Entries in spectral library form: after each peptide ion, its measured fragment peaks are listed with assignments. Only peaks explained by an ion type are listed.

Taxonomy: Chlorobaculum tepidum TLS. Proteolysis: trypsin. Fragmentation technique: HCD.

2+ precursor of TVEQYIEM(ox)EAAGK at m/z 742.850
  186.124 <10.3> (y2-H2O+)
  201.123 <100.0> (b2+)
  204.134 <37.7> (y2+)
  229.118 <6.9> (internal VE)
  240.098 <41.5> (internal EQ-H2O)
  243.133 <8.3> (internal IE)
  258.108 <44.4> (internal EQ)
  259.074 <10.6> (internal EM(ox)-H2O)
  275.171 <40.6> (y3+)
  277.085 <14.9> (internal EM(ox))
  312.155 <6.4> (b3-H2O+)
  330.166 <18.5> (b3+)
  346.208 <46.7> (y4+)
  348.123 <13.8> (internal M(ox)EA)
  388.117 <14.9> (internal EM(ox)E-H2O)
  390.169 <7.3> (internal IEM(ox))
  403.161 <33.1> (internal EQY-H2O)
  406.127 <5.5> (internal EM(ox)E)
  419.161 <6.2> (internal M(ox)EAA)
  421.172 <21.0> (internal EQY)
  440.214 <6.0> (b4-H2O+)
  457.240 <6.5> (y5-H2O+)
  458.224 <13.6> (b4+)
  475.251 <21.3> (y5+)
  477.163 <6.3> (internal EM(ox)EA)
  558.289 <27.1> (y6-CH4SO+)
  569.266 <9.8> (y10-H2O++)
  621.285 <8.3> (b5+)
  622.288 <27.8> (y6+)
  687.331 <46.7> (y7-CH4SO+)
  733.318 <20.9> (y7-H2O+)
  751.329 <70.9> (y7+)
  800.414 <43.1> (y8-CH4SO+)
  864.414 <62.3> (y8+)
  963.478 <60.0> (y9-CH4SO+)
  1027.476 <67.2> (y9+)
  1091.533 <16.6> (y10-CH4SO+)
  1138.507 <17.5> (y10-NH3+)
  1155.530 <14.5> (y10+)
  1220.578 <29.1> (y11-CH4SO+)
  1266.562 <8.9> (y11-H2O+)
  1284.582 <25.7> (y11+)
Match probability: 0.99

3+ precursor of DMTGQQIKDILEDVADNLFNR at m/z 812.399
  219.080 <35.1> (a2+)
  247.074 <19.4> (b2+)
  289.161 <23.9> (y2+)
  415.192 <9.9> (internal TGQQ)
  436.232 <21.2> (y3+)
  509.236 <16.5> (b9++)
  549.315 <14.1> (y4+)
  661.259 <15.1> (b6+)
  663.355 <52.6> (y5+)
  778.383 <48.4> (y6+)
  849.420 <100.0> (y7+)
  948.486 <28.2> (y8+)
  1017.466 <36.2> (b9+)
  1063.516 <50.9> (y9+)
  1130.546 <25.8> (b10+)
  1174.551 <12.8> (y10-H2O+)
  1192.554 <28.3> (y10+)
Match probability: 0.99

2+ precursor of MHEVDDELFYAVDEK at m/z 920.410
  241.112 <14.3> (a2+)
  245.076 <7.6> (internal DE)
  258.145 <27.7> (y2-H2O+)
  267.108 <12.8> (internal HE)
  269.107 <100.0> (b2+)
  276.156 <17.9> (y2+)
  380.139 <9.0> (b3-H2O+)
  382.178 <8.1> (internal FYA)
  391.183 <25.0> (y3+)
  398.150 <53.1> (b3+)
  449.204 <8.1> (internal YAVD)
  473.189 <12.0> (internal DDEL)
  490.252 <12.7> (y4+)
  561.289 <21.7> (y5+)
  724.352 <18.4> (y6+)
  856.315 <21.4> (b7+)
  871.423 <13.4> (y7+)
  969.402 <16.5> (b8+)
  1116.470 <16.9> (b9+)
  1279.538 <9.0> (b10+)
  1343.607 <10.6> (y11+)
  1442.678 <8.3> (y12+)
  1571.714 <10.7> (y13+)
Match probability: 0.99